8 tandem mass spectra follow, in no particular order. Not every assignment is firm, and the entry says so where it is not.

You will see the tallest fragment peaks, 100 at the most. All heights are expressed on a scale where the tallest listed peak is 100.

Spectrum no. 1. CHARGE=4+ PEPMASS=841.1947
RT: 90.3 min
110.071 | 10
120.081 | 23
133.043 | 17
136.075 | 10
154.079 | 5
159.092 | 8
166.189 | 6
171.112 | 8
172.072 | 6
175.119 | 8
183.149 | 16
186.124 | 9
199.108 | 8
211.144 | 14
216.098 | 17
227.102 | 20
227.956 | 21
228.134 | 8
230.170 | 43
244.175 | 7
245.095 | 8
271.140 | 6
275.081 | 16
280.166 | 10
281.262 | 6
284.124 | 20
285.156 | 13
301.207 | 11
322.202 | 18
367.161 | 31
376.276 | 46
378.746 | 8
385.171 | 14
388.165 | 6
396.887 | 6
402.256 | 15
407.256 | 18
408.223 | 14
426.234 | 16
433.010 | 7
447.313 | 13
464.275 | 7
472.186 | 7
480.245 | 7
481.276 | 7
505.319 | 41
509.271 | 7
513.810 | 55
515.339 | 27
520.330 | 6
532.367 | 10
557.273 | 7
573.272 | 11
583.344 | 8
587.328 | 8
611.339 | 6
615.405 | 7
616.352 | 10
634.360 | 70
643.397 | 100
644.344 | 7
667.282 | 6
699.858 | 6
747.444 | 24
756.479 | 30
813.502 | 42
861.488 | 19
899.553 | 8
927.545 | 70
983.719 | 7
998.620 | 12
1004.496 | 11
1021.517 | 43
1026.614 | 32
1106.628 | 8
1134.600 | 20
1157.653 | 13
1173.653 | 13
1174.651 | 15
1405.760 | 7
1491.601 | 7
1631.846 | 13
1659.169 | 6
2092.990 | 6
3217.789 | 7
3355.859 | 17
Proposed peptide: [TMT6plex]-ATLQIGNVM[Oxidation]PLSQMPEGTIIC[Carbamidomethyl]NLEEK[TMT6plex] with an M+1 precursor
Estimated confidence: highly likely
Could also be: [TMT6plex]-ATLQIGNVMPLSQM[Oxidation]PEGTIIC[Carbamidomethyl]NLEEK[TMT6plex] with an M+1 precursor - less likely
Same sequence; the site is what is uncertain.
Cleavages seen: 18 of 25
Peak annotations (best match):
imm. C(cam)	133.043
int(IG)	171.112
int(GN)	172.072
int(PL-CO)	183.149
int(PE-CO)	199.108
int(PL)	211.144
int(SQ)	216.098
int(PE)	227.102
int(NL)	228.134
tag ion	230.170
int(M[Oxidation]P)	245.095
int(GNV)	271.140
int(C[Carbamidomethyl]N)	275.081
int(PEG)	284.124
int(IGN)	285.156
b1+	301.207
y1+	376.276
int(PEGT)	385.171
int(IC[Carbamidomethyl]N)	388.165
b2+	402.256
int(PLSQ)	426.234
y2+	505.319
b3+	515.339
int(PLSQM)	557.273
int(PEGTII)	611.339
a4+	615.405
y3-H2O+	616.352
y3+	634.360
b4+	643.397
y4+	747.444
b5+	756.479
b6+	813.502
y5+	861.488
a7+	899.553
b7+	927.545
a8+	998.620
y6-NH3+	1004.496
y6+	1021.517
b8+	1026.614
y7+	1134.600
b9+	1173.653
b9+ isotope	1174.651
y10+	1405.760
y12+	1631.846

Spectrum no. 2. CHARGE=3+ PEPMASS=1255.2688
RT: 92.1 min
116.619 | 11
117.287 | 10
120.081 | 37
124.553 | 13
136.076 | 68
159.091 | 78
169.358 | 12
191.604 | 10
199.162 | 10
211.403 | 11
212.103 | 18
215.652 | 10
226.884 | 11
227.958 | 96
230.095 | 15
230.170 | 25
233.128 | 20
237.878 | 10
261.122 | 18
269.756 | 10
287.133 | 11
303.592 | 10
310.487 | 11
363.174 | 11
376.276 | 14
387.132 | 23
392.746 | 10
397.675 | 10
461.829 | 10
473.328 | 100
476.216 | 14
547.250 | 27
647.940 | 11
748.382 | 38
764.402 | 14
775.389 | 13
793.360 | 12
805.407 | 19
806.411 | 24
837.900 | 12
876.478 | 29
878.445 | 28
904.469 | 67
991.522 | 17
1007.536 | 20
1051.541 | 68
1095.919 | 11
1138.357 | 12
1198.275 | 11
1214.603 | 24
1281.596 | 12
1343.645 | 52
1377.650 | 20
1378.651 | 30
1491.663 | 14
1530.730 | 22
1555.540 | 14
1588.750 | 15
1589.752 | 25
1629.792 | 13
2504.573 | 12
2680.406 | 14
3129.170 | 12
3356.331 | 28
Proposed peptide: [TMT6plex]-QQFDGVFYEWVPYTNAPNPC[Carbamidomethyl]ELNC[Carbamidomethyl]MPK[TMT6plex] with an M+1 precursor
Estimated confidence: almost certain
Could also be: n/a
Cleavages seen: 13 of 26
Peak annotations:
imm. F	120.081
imm. Y	136.076
imm. W	159.091
int(PN)	212.103
tag ion	230.170
int(PY-CO)	233.128
int(PY)	261.122
int(TNA)	287.133
y1+	376.276
int(PC[Carbamidomethyl]E)	387.132
y2+	473.328
int(PYTN)	476.216
int(PYTNA)	547.250
b4+	748.382
y4+	764.402
b5+	805.407
b5+ isotope	806.411
a6+	876.478
y5+	878.445
b6+	904.469
y6+	991.522
b7+	1051.541
b8+	1214.603
b9+	1343.645
y9+	1377.650
y9+ isotope	1378.651
y11+	1588.750
y11+ isotope	1589.752

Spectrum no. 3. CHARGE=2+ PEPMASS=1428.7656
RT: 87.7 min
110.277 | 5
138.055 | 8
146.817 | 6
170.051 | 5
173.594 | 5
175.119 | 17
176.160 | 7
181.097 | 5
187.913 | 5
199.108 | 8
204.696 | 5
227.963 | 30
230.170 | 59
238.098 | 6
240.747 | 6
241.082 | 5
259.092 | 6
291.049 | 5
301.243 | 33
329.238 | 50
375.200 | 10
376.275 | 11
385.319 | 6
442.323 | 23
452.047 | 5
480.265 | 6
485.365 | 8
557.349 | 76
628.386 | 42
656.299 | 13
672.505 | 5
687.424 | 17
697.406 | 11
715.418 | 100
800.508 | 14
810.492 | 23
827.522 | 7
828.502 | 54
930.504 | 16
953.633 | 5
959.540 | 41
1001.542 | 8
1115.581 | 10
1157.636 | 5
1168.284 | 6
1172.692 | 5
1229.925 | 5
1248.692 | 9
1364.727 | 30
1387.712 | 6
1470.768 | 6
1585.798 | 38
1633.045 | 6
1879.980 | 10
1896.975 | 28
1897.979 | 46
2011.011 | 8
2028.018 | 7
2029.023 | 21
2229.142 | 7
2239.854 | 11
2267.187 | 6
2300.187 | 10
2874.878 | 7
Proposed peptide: [TMT6plex]-VIDASIMPTIPTGNTNAPTLMLAER with an M+1 precursor
Estimated confidence: almost certain
Could also be: n/a
Cleavages seen: 14 of 24
Peak annotations:
y1+	175.119
int(PT-H2O)	181.097
int(PT)	199.108
tag ion	230.170
a1+	301.243
b1+	329.238
y3+	375.200
b2+	442.323
b3+	557.349
b4+	628.386
a5+	687.424
b5-H2O+	697.406
b5+	715.418
a6+	800.508
b6-H2O+	810.492
b6+	828.502
y8+	930.504
b7+	959.540
y9+	1001.542
y10+	1115.581
b9+	1157.636
y15+	1585.798
y18+	1896.975
y18+ isotope	1897.979
y19-NH3+	2011.011
y19+	2028.018
y19+ isotope	2029.023

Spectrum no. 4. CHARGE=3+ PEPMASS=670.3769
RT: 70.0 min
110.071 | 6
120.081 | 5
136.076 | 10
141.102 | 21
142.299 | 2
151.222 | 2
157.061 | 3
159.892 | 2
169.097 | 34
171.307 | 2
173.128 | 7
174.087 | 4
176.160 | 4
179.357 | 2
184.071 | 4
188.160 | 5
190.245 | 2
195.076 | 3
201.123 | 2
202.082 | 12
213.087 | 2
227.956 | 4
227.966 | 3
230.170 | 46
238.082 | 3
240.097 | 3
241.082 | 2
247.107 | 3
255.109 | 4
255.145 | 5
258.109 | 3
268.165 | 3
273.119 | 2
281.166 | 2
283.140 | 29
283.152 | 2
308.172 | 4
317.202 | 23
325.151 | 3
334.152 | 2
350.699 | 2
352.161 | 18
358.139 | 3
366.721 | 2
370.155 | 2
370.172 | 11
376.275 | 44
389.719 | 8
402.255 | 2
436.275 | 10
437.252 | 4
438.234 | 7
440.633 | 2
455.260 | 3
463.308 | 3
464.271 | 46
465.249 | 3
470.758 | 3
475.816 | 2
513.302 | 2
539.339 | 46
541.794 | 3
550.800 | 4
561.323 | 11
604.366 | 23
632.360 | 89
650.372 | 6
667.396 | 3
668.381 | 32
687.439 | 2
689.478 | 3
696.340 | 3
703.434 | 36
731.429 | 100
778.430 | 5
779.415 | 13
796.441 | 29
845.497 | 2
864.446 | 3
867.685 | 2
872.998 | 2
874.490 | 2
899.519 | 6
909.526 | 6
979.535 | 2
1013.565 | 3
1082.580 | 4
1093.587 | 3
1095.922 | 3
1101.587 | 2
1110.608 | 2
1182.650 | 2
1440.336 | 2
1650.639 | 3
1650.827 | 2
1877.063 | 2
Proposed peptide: [TMT6plex]-SFPAVPANSLQQ[Deamidated]YK[TMT6plex]
Estimated confidence: highly likely
Could also be: n/a
Cleavages seen: 12 of 13
Peak annotations:
imm. F	120.081
imm. Y	136.076
int(PA-CO)	141.102
int(PA)	169.097
int(SL-CO)	173.128
int(NS-CO)	174.087
int(NS-H2O)	184.071
int(SL)	201.123
int(NS)	202.082
tag ion	230.170
int(ANS-H2O)	255.109
int(QQ[Deamidated])	258.109
int(PAV)	268.165
int(ANS)	273.119
int(PAN)	283.140
b1+	317.202
int(PANS)	370.172
y1+	376.275
a2+	436.275
b2+	464.271
y2+	539.339
b3+	561.323
a4+	604.366
b4+	632.360
y3-H2O+	650.372
y3+	668.381
a5+	703.434
b5+	731.429
y4-H2O+	778.430
y4-NH3+	779.415
y4+	796.441
b7+	899.519
y5+	909.526
y6-NH3+	979.535
b8+	1013.565
b9-H2O+	1082.580
y7+	1110.608

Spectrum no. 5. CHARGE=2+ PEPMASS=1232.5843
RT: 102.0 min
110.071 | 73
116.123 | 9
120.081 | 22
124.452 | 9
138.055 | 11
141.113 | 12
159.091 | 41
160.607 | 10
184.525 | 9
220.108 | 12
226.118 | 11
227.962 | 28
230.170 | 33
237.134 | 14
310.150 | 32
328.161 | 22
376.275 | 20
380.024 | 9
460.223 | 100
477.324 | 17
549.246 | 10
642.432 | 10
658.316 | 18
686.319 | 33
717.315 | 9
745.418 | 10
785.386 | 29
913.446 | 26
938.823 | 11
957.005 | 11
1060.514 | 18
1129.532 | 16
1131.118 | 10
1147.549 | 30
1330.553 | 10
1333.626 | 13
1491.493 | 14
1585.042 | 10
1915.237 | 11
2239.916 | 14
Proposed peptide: [TMT6plex]-DDPEVQFSWFVDDVEVHTA
Estimated confidence: highly likely
Could also be: n/a
Cleavages seen: 8 of 18
Peptide ends: one end was not made by the enzyme
Peak annotations:
imm. H	110.071
imm. F	120.081
imm. W	159.091
tag ion	230.170
int(VH)	237.134
y3-H2O+	310.150
y3+	328.161
b2+	460.223
int(QFSW)	549.246
b4+	686.319
b5+	785.386
b6+	913.446
b7+	1060.514
b8-H2O+	1129.532
b8+	1147.549
b9+	1333.626

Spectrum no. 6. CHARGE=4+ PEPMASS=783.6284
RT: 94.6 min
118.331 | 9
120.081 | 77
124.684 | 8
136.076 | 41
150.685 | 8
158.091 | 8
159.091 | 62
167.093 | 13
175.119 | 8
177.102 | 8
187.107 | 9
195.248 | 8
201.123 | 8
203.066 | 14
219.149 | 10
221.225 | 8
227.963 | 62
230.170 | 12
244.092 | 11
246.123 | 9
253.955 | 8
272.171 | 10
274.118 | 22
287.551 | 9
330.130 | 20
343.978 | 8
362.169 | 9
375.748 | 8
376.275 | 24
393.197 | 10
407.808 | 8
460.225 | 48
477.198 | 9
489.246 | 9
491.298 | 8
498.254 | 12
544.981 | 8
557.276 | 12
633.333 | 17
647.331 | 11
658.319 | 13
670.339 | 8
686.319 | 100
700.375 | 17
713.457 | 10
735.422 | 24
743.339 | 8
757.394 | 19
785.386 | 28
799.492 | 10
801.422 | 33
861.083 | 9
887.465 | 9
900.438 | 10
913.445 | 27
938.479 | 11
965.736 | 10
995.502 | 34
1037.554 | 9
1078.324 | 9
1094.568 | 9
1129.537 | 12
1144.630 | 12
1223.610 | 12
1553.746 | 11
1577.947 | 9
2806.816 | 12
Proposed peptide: [TMT6plex]-DDPEVQFSWFVDDVEVH[Carbamidomethyl]TAQTQPR
Estimated confidence: more likely than not
Could also be: n/a
Peak annotations:
imm. F	120.081
y1-NH3+	158.091
imm. W	159.091
y1+	175.119
tag ion	230.170
int(SW-CO)	246.123
y2+	272.171
int(SW)	274.118
int(VDD)	330.130
int(FVD)	362.169
b2+	460.225
int(FVDD)	477.198
y8-H2O++	489.246
y8++	498.254
b3+	557.276
a4+	658.319
b4+	686.319
y6+	700.375
a5+	757.394
b5+	785.386
y7+	801.422
b6+	913.445
y8+	995.502
y9+	1094.568
b8-H2O+	1129.537
y10+	1223.610

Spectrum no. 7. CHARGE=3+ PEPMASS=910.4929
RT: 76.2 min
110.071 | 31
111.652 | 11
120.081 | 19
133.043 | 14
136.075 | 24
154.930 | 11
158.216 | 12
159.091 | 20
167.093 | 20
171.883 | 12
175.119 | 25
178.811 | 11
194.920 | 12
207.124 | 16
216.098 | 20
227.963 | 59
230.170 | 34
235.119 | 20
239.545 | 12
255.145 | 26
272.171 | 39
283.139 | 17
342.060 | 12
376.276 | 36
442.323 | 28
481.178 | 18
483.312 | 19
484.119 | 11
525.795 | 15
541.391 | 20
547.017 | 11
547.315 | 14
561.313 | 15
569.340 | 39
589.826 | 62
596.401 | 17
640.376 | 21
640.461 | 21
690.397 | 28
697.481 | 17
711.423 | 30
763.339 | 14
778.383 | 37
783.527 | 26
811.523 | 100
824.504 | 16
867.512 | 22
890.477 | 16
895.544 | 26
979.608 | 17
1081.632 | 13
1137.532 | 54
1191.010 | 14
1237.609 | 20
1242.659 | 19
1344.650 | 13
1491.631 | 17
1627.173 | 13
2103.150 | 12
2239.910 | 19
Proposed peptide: [TMT6plex]-VLVVGNPANTNALVC[Carbamidomethyl]SSYAPSIPR with an M+1 precursor
Estimated confidence: almost certain
Could also be: n/a
Cleavages seen: 12 of 23
Peak annotations:
imm. C(cam)	133.043
imm. Y	136.075
y1+	175.119
tag ion	230.170
y2-NH3+	255.145
y2+	272.171
int(NPA)	283.139
b2+	442.323
b3+	541.391
y5+	569.340
y6+	640.376
b4+	640.461
b5+	697.481
a6+	783.527
b6+	811.523
y8+	890.477
b8+	979.608
y10+	1137.532

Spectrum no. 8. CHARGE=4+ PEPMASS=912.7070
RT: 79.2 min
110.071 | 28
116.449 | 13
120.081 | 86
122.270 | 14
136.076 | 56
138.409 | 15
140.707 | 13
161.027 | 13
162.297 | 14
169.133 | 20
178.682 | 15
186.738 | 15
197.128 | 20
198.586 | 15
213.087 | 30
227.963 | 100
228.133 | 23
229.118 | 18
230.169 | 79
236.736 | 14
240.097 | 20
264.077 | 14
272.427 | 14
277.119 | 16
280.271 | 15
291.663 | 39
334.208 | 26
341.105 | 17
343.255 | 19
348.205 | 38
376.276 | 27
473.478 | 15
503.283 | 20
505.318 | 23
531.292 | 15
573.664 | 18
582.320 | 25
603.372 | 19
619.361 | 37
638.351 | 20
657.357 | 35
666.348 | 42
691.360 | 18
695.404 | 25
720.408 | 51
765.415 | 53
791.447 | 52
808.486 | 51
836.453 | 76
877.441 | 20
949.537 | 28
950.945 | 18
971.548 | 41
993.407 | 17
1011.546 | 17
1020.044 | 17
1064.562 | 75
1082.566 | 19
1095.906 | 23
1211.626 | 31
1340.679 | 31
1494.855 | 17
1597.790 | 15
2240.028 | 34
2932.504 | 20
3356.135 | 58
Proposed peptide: [TMT6plex]-THNLIYIDNPVGTGFSFTENDAGYATNEK[TMT6plex] with an M+1 precursor
Estimated confidence: highly likely
Could also be: n/a
Cleavages seen: 11 of 28
Peak annotations:
imm. H	110.071
imm. F	120.081
imm. Y	136.076
tag ion	230.169
b3++	291.663
b4++	348.205
y1+	376.276
y2+	505.318
b3+	582.320
y3+	619.361
b9++	657.357
b4+	695.404
y4+	720.408
y5+	791.447
b5+	808.486
b6+	971.548
y8-H2O+	1064.562
y8+	1082.566

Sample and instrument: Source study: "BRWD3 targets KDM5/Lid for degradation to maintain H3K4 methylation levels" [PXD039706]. Species of origin: Drosophila melanogaster. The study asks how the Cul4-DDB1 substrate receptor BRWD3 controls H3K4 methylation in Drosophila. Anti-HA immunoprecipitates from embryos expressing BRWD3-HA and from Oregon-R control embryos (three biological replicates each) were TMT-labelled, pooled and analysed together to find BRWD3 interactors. Sample details: material: embryos; time: 18-24 h after egg laying; extract: anti-HA immunoprecipitation; mixed conditions: BRWD3-HA IP and Oregon-R control IP, 3 replicates each. The peptides result from digestion with trypsin. Spectra from Orbitrap Fusion, fragmentation method HCD.